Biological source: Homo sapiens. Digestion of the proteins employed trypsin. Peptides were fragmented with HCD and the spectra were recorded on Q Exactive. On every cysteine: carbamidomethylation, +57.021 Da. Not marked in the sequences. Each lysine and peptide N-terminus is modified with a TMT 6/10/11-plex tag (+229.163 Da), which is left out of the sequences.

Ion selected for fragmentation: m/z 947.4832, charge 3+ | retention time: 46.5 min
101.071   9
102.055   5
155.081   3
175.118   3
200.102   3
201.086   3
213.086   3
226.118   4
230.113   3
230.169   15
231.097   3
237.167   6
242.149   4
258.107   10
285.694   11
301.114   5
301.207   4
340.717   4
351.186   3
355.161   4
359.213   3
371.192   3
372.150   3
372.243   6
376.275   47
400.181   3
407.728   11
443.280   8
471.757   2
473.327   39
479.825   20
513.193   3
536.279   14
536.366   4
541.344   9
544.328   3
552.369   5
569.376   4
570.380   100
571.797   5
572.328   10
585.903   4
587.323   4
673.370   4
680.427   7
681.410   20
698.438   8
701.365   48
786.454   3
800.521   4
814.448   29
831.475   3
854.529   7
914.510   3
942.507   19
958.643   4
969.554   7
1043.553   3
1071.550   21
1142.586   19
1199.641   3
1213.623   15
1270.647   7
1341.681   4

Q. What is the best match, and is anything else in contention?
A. AAAEELQEAAGAGDGATEN[Deamidated]GVQPPK
Estimated probability: 99%
Close rivals: none in contention

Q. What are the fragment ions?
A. 570.380 [y3]; 701.365 [b5]; 376.275 [y1]; 473.327 [y2]; 814.448 [b6]; 1071.550 [b8]; 681.410 [y4-NH3]; 942.507 [b7]; 1142.586 [b9]; 1213.623 [b10]; 230.169 [tag ion]; 285.694 [y3 2+]; 572.328 [b4]; 258.107 [internal QE]; 101.071 [imm Q]; 698.438 [y4]; 443.280 [b3]; 969.554 [y7]; 854.529 [y6]; 1270.647 [b11]; 680.427 [y4-H2O]; 237.167 [y2 2+]; 372.243 [b2]; 102.055 [imm E]; 301.114 [internal GAGD]; 552.369 [y3-H2O]; 673.370 [a5]; 242.149 [internal LQ]; 301.207 [b1]; 226.118 [internal QP]; 1341.681 [b12]; 786.454 [a6]; 1043.553 [a8]; 914.510 [a7]; 230.113 [internal GAT]; 200.102 [internal AAG]; 213.086 [internal TE-H2O]; 1199.641 [y9]; 400.181 [internal QEAA]; 201.086 [internal AE]; 371.192 [internal ELQ]; 231.097 [internal TE]; 544.328 [a4]

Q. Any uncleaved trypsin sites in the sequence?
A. There are none.

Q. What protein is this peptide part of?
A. Ribosome production factor 1 (RPF1, Q9H9Y2), residues 20 to 44.

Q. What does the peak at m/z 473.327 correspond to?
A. At m/z 473.327 the ion is y2, which denotes the last 2 residues (PK), charge 1+.

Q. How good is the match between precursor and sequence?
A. The computed m/z is 947.4820; the error is therefore +1.3 ppm.